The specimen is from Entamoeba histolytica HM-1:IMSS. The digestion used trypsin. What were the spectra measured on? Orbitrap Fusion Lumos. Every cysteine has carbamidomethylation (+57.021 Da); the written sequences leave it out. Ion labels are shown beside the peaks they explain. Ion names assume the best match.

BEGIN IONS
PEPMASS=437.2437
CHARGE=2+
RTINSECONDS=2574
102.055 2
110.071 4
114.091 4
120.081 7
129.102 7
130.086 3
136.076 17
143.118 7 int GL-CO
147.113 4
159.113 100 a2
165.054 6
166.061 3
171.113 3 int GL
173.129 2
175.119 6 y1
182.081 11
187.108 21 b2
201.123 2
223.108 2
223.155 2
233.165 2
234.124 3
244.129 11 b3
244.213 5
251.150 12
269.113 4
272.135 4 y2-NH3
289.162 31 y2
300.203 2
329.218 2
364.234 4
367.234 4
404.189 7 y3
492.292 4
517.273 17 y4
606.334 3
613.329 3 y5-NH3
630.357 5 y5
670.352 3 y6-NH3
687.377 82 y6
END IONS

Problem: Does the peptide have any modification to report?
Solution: None to report.

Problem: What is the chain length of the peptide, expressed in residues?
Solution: Its length is 8 residues.

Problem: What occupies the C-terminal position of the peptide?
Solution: Arginine, symbol R.

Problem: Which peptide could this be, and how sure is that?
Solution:
  SVGLLDNR - 0.99

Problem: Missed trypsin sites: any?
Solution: None present.

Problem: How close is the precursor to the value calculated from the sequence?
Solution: The mass error is +1.4 ppm, as the calculated m/z is 437.2431.

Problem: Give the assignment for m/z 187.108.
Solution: m/z 187.108 represents b2, namely the first 2 residues (SV), charge 1+.

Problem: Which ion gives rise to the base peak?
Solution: What appears at m/z 159.113 is a2, namely the first 2 residues (SV), charge 1+, minus CO.